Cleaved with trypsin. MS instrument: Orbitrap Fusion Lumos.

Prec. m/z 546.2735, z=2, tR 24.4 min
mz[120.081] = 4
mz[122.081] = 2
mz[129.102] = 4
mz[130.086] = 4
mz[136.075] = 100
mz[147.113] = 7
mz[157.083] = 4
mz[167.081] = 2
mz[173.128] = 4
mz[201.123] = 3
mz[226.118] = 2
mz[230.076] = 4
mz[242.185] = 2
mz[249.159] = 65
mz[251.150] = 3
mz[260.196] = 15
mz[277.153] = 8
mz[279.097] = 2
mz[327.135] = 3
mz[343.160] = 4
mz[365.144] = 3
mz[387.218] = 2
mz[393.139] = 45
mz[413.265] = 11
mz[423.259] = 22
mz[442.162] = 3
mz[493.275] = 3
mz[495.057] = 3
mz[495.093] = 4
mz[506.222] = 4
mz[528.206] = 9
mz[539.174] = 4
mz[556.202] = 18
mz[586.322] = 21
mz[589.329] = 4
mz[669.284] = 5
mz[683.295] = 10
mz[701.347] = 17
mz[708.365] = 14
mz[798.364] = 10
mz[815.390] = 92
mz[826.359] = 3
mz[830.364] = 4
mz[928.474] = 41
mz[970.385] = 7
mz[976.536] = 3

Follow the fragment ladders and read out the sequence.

At charge 2+, a precursor m/z of 546.2735 gives a neutral mass of 1090.532 Da.

With water plus a proton (19.018) as the starting point, the y ladder from the C-terminus reads:
y1 147.113: +128.095 = K
y2 260.196: +113.083 = L/I
y3 423.259: +163.063 = Y
y4 586.322: +163.063 = Y
y5 701.347: +115.025 = D
y6 815.390: +114.043 = N
y7 928.474: +113.084 = L/I
Last y -> MH+ (whole peptide): 163.07 = Y

The b ions, taken from the N-terminus, build up from a proton (1.007):
b2 277.153: +276.146 = a gap that may be L/I + Y (this step gives no order)
b4 506.222: +229.069 = a gap that may be D + N (this step gives no order)
b5 669.284: +163.062 = Y
Delta mass, final b ion to full peptide (MH+ minus water): 404.25 = residues left unassigned

Peptide matched to the spectrum: YLNDYYLK, computed mass 1090.534 Da. The steps do not tell L from I, so the letters chosen there are not shown by the ladders.

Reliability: confident
Ion assignments: 147.113 = y1, 260.196 = y2, 423.259 = y3, 586.322 = y4, 701.347 = y5, 815.390 = y6, 928.474 = y7, 277.153 = b2, 506.222 = b4, 669.284 = b5, 129.102 = y1-H2O, 130.086 = y1-NH3, 242.185 = y2-H2O, 798.364 = y6-NH3, 249.159 = a2, 230.076 = int ND, 279.097 = int DY, 327.135 = int YY, 343.160 = int LND, 393.139 = int NDY, 442.162 = int DYY, 556.202 = int NDYY, 136.075 = immonium Y